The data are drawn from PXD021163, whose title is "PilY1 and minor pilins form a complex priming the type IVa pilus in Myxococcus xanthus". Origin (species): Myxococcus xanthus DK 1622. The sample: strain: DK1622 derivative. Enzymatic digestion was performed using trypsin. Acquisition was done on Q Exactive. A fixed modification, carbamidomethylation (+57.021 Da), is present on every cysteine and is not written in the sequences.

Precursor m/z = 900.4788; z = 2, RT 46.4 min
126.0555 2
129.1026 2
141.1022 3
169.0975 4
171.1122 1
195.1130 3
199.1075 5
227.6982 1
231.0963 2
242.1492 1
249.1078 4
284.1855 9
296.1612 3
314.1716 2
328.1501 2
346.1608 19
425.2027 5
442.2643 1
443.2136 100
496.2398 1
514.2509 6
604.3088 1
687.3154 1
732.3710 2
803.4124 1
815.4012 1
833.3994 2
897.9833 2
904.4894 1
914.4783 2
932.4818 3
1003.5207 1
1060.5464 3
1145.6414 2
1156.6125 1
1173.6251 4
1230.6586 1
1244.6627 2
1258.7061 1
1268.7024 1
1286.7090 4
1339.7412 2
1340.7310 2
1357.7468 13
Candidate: VKDGGFQTVQLIAPPTE
ID confidence: high, 98%
Modifications: none | Elemental formula: C81H130N20O26 | Precursor error: -1.9 ppm | Share of listed intensity explained: 87% | Bonds covered: 9 of 16 | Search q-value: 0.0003 | Organism: Myxococcus xanthus | Precursor neutral mass: 1798.943 Da | Residues the ladder does not order: V1-F6, T8-V9, T16-E17
Assigned peaks: internal AP-CO at 141.1022; internal AP at 169.0975; internal PT-CO at 171.1122; internal PP at 195.1130; internal PT at 199.1075; y2-H2O at 231.0963; internal QL at 242.1492; y2 at 249.1078; internal PPT at 296.1612; y3-H2O at 328.1501; y3 at 346.1608; y4-H2O at 425.2027; internal TVQL at 442.2643; y4 at 443.2136; y5-H2O at 496.2398; y5 at 514.2509; b6 at 604.3088; b7 at 732.3710; b8-H2O at 815.4012; a9 at 904.4894; b9-H2O at 914.4783; b9 at 932.4818; b10 at 1060.5464; b11 at 1173.6251; b12-H2O at 1268.7024; b12 at 1286.7090; b13-H2O at 1339.7412; b13-NH3 at 1340.7310; b13 at 1357.7468